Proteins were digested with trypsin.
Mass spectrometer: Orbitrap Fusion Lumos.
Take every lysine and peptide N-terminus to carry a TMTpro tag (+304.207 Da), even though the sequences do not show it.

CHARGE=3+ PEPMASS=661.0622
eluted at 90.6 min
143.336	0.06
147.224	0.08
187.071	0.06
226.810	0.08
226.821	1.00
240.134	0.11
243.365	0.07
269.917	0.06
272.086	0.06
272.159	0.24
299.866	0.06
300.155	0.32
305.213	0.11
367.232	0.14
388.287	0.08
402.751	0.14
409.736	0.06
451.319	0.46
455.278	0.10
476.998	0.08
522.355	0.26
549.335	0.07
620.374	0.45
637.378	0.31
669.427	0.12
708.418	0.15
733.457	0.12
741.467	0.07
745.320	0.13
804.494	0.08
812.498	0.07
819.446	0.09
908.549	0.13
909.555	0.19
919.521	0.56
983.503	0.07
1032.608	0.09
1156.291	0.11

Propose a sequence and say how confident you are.
MIAIADILQAGEK, probability 0.99

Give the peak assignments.
internal IAD 300.155
cleaved tag 305.213
y5-H2O++ 409.736
y1 451.319
b2 549.335
b3 620.374
y3 637.378
y4 708.418
b4 733.457
b5 804.494
y5-NH3 819.446
b6 919.521
b7 1032.608